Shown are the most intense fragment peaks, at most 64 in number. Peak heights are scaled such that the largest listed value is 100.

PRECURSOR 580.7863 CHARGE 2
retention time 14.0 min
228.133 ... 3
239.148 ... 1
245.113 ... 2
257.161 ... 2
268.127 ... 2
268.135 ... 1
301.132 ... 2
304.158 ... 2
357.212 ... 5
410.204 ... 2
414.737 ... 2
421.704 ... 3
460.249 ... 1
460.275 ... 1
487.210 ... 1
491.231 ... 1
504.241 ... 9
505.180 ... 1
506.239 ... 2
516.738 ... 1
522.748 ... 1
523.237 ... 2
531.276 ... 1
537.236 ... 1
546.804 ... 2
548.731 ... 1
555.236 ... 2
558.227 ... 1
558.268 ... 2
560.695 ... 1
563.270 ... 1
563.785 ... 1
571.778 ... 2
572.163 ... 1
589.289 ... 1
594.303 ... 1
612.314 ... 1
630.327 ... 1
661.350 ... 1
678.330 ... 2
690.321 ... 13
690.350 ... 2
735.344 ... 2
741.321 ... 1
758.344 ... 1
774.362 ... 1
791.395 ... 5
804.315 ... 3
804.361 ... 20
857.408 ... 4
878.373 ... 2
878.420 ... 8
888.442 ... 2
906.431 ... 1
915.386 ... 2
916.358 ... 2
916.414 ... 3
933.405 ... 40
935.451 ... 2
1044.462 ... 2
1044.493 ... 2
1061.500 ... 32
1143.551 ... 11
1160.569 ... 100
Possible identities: {"VKENWAEER": 0.99}
Modified residues: none
Calculated mass: 1159.5622 Da
Matched intensity: 69%
Bond coverage: 6 of 8
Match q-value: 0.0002
Source protein: GTPase Era (era, B8H630)
Protein's organism: Caulobacter vibrioides
Residues the ladder does not order: A6-E7, E8-R9
Peak annotations: y2 (304.158) | b3 (357.212) | y4-NH3 (487.210) | y4 (504.241) | KENW internal (558.268) | precursor-H2O²⁺ (571.778) | y5 (690.321) | y6 (804.361) | b7 (857.408) | y7-H2O (915.386) | y7 (933.405) | y8 (1061.500) | precursor (1160.569)

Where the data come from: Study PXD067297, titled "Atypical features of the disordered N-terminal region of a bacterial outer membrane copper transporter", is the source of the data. The sample material stems from Caulobacter vibrioides NA1000. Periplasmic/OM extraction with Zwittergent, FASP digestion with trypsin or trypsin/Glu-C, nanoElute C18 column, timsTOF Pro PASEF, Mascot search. Sample details: strain: NA1000; medium: PYE. Cleavage enzyme: trypsin. The experiment used timsTOF Pro as its mass spectrometer.